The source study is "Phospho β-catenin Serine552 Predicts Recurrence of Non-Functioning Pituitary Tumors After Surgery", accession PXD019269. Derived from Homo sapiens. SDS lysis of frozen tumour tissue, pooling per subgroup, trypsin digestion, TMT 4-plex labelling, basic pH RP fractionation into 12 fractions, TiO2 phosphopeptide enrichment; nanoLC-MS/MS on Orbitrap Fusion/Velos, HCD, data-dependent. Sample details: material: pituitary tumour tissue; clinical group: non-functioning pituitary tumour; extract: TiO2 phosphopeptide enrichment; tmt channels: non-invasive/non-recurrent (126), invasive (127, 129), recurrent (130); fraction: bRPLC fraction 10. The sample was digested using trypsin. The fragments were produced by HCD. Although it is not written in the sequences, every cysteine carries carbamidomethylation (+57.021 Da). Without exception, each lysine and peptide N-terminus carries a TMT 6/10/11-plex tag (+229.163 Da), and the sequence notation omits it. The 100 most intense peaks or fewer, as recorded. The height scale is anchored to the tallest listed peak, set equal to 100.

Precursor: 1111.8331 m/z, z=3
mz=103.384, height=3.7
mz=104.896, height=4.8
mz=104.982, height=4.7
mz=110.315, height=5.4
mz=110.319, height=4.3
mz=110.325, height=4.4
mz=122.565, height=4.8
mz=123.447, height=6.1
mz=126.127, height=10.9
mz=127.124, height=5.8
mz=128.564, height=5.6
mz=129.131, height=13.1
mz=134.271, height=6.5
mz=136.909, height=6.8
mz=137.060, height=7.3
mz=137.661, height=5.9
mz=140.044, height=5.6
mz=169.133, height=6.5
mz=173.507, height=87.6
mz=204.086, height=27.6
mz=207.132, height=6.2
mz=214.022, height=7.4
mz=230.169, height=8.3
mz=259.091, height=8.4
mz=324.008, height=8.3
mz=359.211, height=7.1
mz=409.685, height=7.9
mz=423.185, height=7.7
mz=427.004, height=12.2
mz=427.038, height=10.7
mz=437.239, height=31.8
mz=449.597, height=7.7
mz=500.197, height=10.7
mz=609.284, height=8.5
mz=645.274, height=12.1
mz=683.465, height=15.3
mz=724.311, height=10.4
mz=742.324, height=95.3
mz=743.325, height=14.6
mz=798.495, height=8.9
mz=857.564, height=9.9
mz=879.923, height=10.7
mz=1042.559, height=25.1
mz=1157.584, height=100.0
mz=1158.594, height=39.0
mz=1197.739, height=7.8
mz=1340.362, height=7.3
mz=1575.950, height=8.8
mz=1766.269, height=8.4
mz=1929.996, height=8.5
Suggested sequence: LGLGIDEDDPTADDTSAAVTEEM(ox)PPLEGDD
Confidence in the match: tentative
Next best: LGLGIDEDDP(ox)TADDTSAAVTEEMPPLEGDD, doubtful
Localization is not certain.
Measured neutral mass: 3332.477 Da
Ions assigned (top candidate): tag reporter 126.127, tag reporter 127.124, tag reporter 129.131, tag ion 230.169, EE internal 259.091, PPLE internal 437.239, PTADD internal 500.197, PPLEGD internal 609.284, y6 645.274, b5 683.465, y7-H2O 724.311, y7 742.324, y7 M+1 743.325, b6 798.495, b8 1042.559, b9 1157.584, b9 M+1 1158.594